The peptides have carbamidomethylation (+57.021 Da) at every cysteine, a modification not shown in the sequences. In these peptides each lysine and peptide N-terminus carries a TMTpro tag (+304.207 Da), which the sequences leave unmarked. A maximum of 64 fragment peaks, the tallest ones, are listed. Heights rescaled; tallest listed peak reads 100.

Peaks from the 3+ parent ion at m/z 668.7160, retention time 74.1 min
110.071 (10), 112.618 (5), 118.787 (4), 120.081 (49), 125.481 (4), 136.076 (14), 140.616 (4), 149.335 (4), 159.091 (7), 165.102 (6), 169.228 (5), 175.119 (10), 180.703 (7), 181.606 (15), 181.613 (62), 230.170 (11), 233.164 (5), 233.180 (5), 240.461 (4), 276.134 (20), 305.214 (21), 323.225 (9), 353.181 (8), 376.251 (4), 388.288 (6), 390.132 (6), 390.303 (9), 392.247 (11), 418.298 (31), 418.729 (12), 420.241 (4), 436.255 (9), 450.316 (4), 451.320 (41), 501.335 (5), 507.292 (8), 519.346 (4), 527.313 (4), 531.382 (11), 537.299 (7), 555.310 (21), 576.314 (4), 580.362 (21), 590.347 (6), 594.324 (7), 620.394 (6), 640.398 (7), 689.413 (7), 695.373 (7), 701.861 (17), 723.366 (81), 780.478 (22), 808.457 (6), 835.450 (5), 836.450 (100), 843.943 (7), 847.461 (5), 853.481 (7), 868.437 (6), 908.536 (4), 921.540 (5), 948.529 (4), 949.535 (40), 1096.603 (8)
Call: MASELLFQLSEK
How sure: very high
Elemental formula: C78[13C]14H152N16[15N]4O26S
Calculated monoisotopic mass: 2003.1258 Da
Bond coverage: 10 of 11
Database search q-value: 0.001
Protein: Zinc finger protein 827 (ZNF827, Q17R98)
Protein positions: 731-742
Order not shown by the fragments: L9-S10
Assignments: 836.450 (b5) | 723.366 (b4) | 120.081 (imm F) | 451.320 (y1) | 949.535 (b6) | 780.478 (y4) | 580.362 (y2) | 305.214 (whole tag) | 276.134 (int FQ) | 436.255 (b1) | 507.292 (b2) | 1096.603 (b7) | 594.324 (b3) | 695.373 (a4) | 808.457 (a5) | 921.540 (a6) | 576.314 (b3-H2O) | 908.536 (y5)

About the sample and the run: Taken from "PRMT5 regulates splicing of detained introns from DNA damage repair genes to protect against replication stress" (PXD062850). Sample from Homo sapiens. Recorded for this sample: material: Merkel cell carcinoma cells. Enzyme used for proteolysis: trypsin. Instrument: Orbitrap Eclipse (fragmentation by HCD).